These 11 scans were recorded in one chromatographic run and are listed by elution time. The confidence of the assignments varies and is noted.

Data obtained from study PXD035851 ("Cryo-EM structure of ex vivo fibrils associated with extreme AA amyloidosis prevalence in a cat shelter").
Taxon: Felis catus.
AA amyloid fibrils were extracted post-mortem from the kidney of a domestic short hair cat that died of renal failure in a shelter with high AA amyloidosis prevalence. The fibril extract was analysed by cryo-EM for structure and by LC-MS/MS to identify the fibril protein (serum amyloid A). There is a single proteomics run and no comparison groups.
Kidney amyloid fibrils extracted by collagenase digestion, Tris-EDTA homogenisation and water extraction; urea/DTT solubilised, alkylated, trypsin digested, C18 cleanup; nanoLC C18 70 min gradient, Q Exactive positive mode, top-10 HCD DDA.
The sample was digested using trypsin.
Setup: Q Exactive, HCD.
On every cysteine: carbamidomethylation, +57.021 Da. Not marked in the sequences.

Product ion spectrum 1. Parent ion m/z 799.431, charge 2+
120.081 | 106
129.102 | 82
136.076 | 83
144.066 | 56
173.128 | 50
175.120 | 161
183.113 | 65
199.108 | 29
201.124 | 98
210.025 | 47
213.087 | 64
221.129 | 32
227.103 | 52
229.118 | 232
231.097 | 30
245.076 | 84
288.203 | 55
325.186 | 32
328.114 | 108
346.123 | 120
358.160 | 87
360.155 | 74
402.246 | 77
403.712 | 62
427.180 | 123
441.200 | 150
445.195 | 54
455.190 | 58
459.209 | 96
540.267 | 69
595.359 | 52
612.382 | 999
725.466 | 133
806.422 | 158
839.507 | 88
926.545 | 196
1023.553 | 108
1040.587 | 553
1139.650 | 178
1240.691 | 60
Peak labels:
y5	612.382
y9	1040.587
b2	229.118
y8	926.545
y10	1139.650
y1	175.120
b4-H2O	441.200
y6	725.466
int(DET)	346.123
y9-NH3	1023.553
int(DET-H2O)	328.114
a2	201.124
b4	459.209
y7	839.507
b3	358.160
int(DE)	245.076
y3	402.246
b5-H2O	540.267
int(ET-H2O)	213.087
y11	1240.691
y2	288.203
int(DETV)	445.195
y5-NH3	595.359
int(NIP)	325.186
int(ET)	231.097
Match: IDETVNSNIPINLR [99%]
Formula: C68H116N20O24
Bond coverage: 11 of 13
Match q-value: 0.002
From protein: Fibrinogen beta chain (FGB, A0ABI7Z0Z5)
Stretches of unproven order: I1-D2, P10-I11

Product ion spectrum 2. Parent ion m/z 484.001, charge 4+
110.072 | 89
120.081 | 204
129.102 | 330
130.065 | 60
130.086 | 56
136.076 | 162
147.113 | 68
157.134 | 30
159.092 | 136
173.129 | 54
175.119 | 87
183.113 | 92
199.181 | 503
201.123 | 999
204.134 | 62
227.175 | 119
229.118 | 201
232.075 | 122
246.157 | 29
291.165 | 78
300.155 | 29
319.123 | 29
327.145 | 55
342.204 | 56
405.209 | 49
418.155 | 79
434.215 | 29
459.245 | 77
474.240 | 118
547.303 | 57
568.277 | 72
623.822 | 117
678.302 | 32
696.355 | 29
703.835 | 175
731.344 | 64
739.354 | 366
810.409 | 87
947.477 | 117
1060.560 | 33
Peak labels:
int(LD-CO)	201.123
a2	199.181
y12^2+	739.354
y1-H2O	129.102
int(LD)	229.118
y11^2+	703.835
immonium Y	136.076
immonium W	159.092
int(AC)	232.075
b2	227.175
y8^2+	474.240
y8	947.477
y10^2+	623.822
immonium H	110.072
y7	810.409
int(ACW)	418.155
y3	291.165
y5	568.277
y1	147.113
y2	204.134
b3	342.204
y1-NH3	130.086
y4	405.209
y9	1060.560
int(DIA)	300.155
y6	696.355
Match: LLDIACWLHNKYNSGK at M+1 [99%]
Formula: C87H134N24O24S
Bond coverage: 14 of 15
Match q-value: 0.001
Stretches of unproven order: none

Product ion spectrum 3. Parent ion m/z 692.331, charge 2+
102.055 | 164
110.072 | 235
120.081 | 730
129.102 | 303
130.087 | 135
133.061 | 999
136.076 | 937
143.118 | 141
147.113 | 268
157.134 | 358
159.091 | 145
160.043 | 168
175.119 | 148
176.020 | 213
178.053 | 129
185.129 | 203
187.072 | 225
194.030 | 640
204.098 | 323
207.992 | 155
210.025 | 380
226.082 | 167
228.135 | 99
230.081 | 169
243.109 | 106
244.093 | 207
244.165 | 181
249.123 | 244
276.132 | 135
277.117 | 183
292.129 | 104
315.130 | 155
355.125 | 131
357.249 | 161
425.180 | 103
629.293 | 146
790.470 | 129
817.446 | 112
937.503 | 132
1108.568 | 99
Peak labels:
y1	133.061
immonium Y	136.076
immonium F	120.081
a2	157.134
y2	204.098
int(FT)	249.123
y2-NH3	187.072
int(NE)	244.093
b2	185.129
int(NE-H2O)	226.082
immonium E	102.055
y3-H2O	315.130
int(QN)	243.109
int(YGGF)	425.180
int(VQ)	228.135
Match: ALYGGFTVQNEAN [55%] or something unlisted [45%]

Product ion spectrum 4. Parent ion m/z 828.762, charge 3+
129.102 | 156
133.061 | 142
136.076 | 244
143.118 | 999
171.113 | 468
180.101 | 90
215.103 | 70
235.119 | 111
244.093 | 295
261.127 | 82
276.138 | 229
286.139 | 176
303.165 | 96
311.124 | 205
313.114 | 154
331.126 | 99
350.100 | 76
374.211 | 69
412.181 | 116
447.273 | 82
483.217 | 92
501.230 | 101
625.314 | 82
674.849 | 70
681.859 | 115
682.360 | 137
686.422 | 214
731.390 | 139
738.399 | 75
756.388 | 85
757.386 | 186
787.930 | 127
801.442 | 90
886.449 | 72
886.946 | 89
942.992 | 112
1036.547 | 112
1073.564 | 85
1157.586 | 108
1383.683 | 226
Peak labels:
a2	143.118
b2	171.113
int(DQ)	244.093
immonium Y	136.076
int(M(ox)K)	276.138
y12	1383.683
y2	311.124
y6	757.386
b3	286.139
int(DQS-H2O)	313.114
y16^2+	942.992
int(PH)	235.119
y10	1157.586
b5	501.230
int(DQS)	331.126
b5-H2O	483.217
y15^2+ isotope	886.946
y13^2+	756.388
int(PHLV)	447.273
int(LM(ox))	261.127
y15^2+	886.449
int(VD)	215.103
int(LLM(ox))	374.211
Match: AVDQSVLLM(ox)KPEAELSPHLVYE [90%]
Formula: C111H178N26O36S
Bond coverage: 10 of 21
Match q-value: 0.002
From protein: Pregnancy zone protein-like (PZP, A0ABI7YCX2)
Stretches of unproven order: A1-V2, Q4-S5, L8-M9, P11-E12, A13-S16, P17-V20, Y21-E22

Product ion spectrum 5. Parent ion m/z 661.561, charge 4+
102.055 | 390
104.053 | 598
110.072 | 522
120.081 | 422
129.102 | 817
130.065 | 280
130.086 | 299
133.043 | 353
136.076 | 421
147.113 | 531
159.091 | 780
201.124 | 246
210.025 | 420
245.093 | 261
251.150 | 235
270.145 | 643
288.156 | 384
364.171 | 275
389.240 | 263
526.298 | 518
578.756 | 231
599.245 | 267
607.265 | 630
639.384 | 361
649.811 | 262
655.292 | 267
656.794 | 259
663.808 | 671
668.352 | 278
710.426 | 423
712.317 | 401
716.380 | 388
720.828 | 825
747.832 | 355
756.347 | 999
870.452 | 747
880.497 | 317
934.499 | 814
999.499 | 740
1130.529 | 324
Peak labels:
b13^2+	756.347
b12^2+	720.828
y1-H2O	129.102
immonium W	159.091
y7	870.452
y8	999.499
b11^2+	663.808
b10^2+	607.265
immonium M	104.053
y1	147.113
immonium H	110.072
y4	526.298
y6	710.426
b12-NH3^2+	712.317
immonium E	102.055
y5	639.384
b13-NH3^2+	747.832
immonium C(cam)	133.043
y9	1130.529
y1-NH3	130.086
b6^2+	364.171
int(PDRDD)	599.245
b11-NH3^2+	655.292
y3	389.240
int(LH)	251.150
b9^2+	578.756
Match: KPDRDDWENGLNAMECALHLEK at M+2 [99%]
Formula: C111H173N33O38S2
Bond coverage: 13 of 21
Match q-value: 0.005
From protein: Ferritin heavy chain (FTH1, Q2MHN2)
Stretches of unproven order: K1-D6, W7-N9, L20-E21

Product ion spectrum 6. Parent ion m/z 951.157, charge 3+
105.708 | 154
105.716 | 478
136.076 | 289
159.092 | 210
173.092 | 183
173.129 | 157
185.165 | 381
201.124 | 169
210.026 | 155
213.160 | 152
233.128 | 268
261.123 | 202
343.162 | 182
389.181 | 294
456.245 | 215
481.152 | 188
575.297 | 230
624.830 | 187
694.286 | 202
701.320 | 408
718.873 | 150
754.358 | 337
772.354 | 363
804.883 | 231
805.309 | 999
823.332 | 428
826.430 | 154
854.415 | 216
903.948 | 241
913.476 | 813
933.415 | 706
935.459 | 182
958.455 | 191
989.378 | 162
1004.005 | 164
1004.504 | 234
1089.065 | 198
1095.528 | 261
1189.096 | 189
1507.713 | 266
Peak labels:
y6	701.320
int(LV-CO)	185.165
y7	772.354
y14^2+	754.358
y14	1507.713
y17^2+	903.948
y19^2+ isotope	1004.504
y15^2+	804.883
y16^2+	854.415
b5-H2O	456.245
y21^2+	1089.065
y9	958.455
y23^2+	1189.096
b2	173.092
b4-H2O	343.162
int(SL)	201.124
y19^2+	1004.005
int(SL-CO)	173.129
b9-H2O	826.430
int(LV)	213.160
Match: TATSLAEGLSLVVTPDSIHSVAPENEGR at M+1 [90%]
Formula: C121H200N34O45
Bond coverage: 11 of 27
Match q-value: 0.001
From protein: Transmembrane protein 43 (TMEM43, A0ABI7XBY5)
Stretches of unproven order: T1-A2, T3-L5, A6-E7, G8-L9, S10-L11, P15-H19, S20-V21, P23-R28

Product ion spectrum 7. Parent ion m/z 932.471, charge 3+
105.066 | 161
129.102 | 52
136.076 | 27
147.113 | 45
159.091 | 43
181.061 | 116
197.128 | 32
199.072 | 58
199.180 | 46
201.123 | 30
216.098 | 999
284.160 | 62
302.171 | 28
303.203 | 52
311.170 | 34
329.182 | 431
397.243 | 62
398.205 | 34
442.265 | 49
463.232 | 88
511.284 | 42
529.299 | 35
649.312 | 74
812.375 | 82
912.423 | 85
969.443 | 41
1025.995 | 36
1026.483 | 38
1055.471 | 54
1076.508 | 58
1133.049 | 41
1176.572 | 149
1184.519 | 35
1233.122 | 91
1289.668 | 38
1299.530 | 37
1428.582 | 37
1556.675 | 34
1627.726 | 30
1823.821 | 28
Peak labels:
b2	216.098
b3	329.182
y20^2+	1176.572
y21^2+	1233.122
y4	463.232
y15^2+	912.423
y6	812.375
y5	649.312
int(SLT-H2O)	284.160
y18^2+	1076.508
b2-NH3	199.072
y8	1055.471
y3	303.203
y1-H2O	129.102
b4	442.265
y1	147.113
immonium W	159.091
b5-H2O	511.284
y19^2+	1133.049
y16^2+	969.443
y22^2+	1289.668
y10	1299.530
y11	1428.582
y17^2+	1025.995
b5	529.299
y9	1184.519
y12	1556.675
b3-H2O	311.170
int(PV)	197.128
y13	1627.726
int(IS)	201.123
y15	1823.821
int(SLT)	302.171
immonium Y	136.076
Match: SQIISLTLNPVAKEDEGWYWCGVK at M+2 [99%]
Formula: C127H193N31O38S
Bond coverage: 19 of 23
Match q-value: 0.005
From protein: Polymeric immunoglobulin receptor (PIGR, A0ABI7W8F2)
Stretches of unproven order: S1-Q2, P10-V11, G17-W18, G22-V23

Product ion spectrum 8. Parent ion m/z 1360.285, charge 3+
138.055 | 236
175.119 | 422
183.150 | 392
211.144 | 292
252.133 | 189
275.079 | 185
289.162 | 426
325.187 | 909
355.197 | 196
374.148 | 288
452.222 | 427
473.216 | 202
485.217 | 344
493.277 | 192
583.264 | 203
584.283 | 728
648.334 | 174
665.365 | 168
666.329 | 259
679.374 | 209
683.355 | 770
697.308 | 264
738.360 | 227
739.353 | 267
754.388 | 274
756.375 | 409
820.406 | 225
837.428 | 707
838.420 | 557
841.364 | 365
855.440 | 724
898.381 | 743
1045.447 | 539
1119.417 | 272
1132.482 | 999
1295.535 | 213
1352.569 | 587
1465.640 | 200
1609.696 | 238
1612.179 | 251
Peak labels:
y10	1132.482
int(PLN)	325.187
int(PLNCVV)	683.355
y8	898.381
int(PLNCV)	584.283
b8	855.440
b8-H2O	837.428
y12	1352.569
b8-NH3	838.420
y9	1045.447
y3	452.222
y2	289.162
y1	175.119
b7	756.375
int(PL-CO)	183.150
y7	841.364
int(PLNC)	485.217
int(PL)	211.144
int(NCV)	374.148
b7-NH3	739.353
y5	697.308
y15	1609.696
b7-H2O	738.360
y11	1295.535
y4	583.264
int(NCVV)	473.216
y13	1465.640
int(PLGS)	355.197
b3-H2O	252.133
int(NC)	275.079
Match: ATPLNCVVPLGSPLNYGYGCNGYGSLGYSFGGSNMYNR at M+2 [50%] or ATPLNCVVPLGSPLNYGYGCN(deam)GYGSLGYSFGGSNMYNR at M+1 [35%] or ATPLNCVVPLGSPLN(deam)YGYGCNGYGSLGYSFGGSNMYNR at M+1 [5%]
Either deamidation, or the instrument picked a heavier isotope.
From protein: Keratin-associated protein 7-1 (KRTAP7-1, A0ABI7XCH8)

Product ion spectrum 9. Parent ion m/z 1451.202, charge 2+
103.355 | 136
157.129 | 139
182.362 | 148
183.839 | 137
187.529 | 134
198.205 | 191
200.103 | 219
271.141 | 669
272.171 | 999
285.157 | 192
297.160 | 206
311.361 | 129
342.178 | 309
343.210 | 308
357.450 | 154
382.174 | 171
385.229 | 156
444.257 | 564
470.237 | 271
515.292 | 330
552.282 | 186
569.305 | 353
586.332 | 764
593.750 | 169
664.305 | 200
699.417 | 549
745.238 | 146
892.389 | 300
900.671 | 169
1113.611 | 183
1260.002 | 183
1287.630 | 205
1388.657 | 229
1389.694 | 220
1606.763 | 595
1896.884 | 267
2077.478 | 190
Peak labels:
y2	272.171
y6	586.332
b3	271.141
y4	444.257
y7	699.417
b7	569.305
y5	515.292
b4	342.178
y3	343.210
b9	892.389
b6	470.237
int(AQ)	200.103
y12	1287.630
b7-NH3	552.282
Match: AAQAAGVCYITSTFATCALEDIAATAPR at M+1 [99%]
Formula: C124H198N34O42S2
Bond coverage: 12 of 27
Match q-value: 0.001
From protein: FMN hydroxy acid dehydrogenase domain-containing protein (HAO2, A0ABI8A0E3)
Stretches of unproven order: A1-Q3, A5-G6, C8-Y9, I10-T16, C17-D21, P27-R28

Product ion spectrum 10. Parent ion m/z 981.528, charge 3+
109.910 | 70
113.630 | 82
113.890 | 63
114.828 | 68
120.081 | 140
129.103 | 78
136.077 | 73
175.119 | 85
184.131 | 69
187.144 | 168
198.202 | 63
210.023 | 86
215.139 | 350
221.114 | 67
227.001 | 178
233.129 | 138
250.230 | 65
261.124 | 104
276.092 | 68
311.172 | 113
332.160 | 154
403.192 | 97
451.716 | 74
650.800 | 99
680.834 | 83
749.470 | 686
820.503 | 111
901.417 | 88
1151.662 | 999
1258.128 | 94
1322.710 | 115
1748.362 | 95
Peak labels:
y11	1151.662
y7	749.470
int(PYA)	332.160
immonium F	120.081
int(PY-CO)	233.129
int(PVN)	311.172
y8	820.503
int(PY)	261.124
y1	175.119
immonium Y	136.077
Match: QTTVLGSTMPVNMFLGIPYAAPPLGPLR at M+1 [60%] or something unlisted [40%]

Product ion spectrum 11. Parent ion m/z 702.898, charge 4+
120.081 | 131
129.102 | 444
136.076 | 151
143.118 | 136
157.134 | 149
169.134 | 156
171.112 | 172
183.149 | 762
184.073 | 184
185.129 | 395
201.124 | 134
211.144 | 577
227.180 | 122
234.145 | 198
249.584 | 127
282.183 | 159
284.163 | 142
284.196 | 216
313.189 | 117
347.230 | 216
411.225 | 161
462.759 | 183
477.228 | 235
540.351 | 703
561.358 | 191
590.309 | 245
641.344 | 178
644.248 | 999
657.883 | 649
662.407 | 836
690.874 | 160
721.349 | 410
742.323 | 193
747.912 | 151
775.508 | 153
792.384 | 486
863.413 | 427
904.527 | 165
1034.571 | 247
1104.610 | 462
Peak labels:
y6	662.407
b5	540.351
y12^2+	657.883
y10	1104.610
y1-H2O	129.102
b2	185.129
y3	347.230
y2	234.145
y5	561.358
b9^2+	462.759
b12^2+	641.344
y8	904.527
int(PLAE)	411.225
b13^2+	690.874
int(PLA)	282.183
y7	775.508
a2	157.134
b3	313.189
Match: LAQKVPTADLEDVLPLAEEITTILSK at M+1 [99%]
Formula: C126H215N29O42
Bond coverage: 14 of 25
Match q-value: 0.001
From protein: Vitamin D-binding protein (GC, A0ABI7XRM3)
Stretches of unproven order: L1-A2, K4-V5, P6-D9, L10-D12, P15-L16, A17-E18, T22-I23, S25-K26